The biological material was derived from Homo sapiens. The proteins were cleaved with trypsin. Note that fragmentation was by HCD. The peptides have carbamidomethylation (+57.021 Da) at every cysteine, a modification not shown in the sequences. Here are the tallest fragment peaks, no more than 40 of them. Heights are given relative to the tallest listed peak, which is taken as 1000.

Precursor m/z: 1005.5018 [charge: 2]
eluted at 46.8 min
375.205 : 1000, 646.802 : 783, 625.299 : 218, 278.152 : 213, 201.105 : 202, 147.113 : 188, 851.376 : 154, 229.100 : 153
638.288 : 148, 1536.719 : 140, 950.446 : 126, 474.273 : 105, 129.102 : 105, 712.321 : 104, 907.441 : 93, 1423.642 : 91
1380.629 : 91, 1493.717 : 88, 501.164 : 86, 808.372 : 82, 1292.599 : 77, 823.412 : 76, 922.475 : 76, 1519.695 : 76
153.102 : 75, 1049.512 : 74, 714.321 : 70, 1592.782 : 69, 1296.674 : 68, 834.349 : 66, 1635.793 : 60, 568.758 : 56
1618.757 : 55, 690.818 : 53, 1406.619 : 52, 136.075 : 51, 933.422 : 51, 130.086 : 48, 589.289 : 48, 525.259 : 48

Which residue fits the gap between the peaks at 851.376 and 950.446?
Difference 99.070, in line with valine (V) (residue mass 99.068).

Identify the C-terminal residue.
Lysine (K)

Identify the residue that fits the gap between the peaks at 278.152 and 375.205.
Peak-to-peak difference 97.053; matches proline (P), residue mass 97.053.

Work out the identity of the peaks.
375.21	y3
646.80	b10++
278.15	y2
201.11	internal-PM-CO
147.11	y1
851.38	b6
229.10	internal-PM
638.29	b10-NH3++
1536.72	b12
950.45	b7
474.27	y4
129.10	a1
712.32	b11++
1423.64	b11
1292.60	b10
1519.70	b12-NH3
1049.51	b8
714.32	b5
1296.67	y11
834.35	b6-NH3
1635.79	b13
1618.76	b13-NH3
1406.62	b11-NH3
136.08	Imm-Y
933.42	b7-NH3
130.09	y1-NH3
589.29	b9++
525.26	b8++

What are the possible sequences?
(+43.01)-LYEQHHVVQDMLVPMK - confident, 99%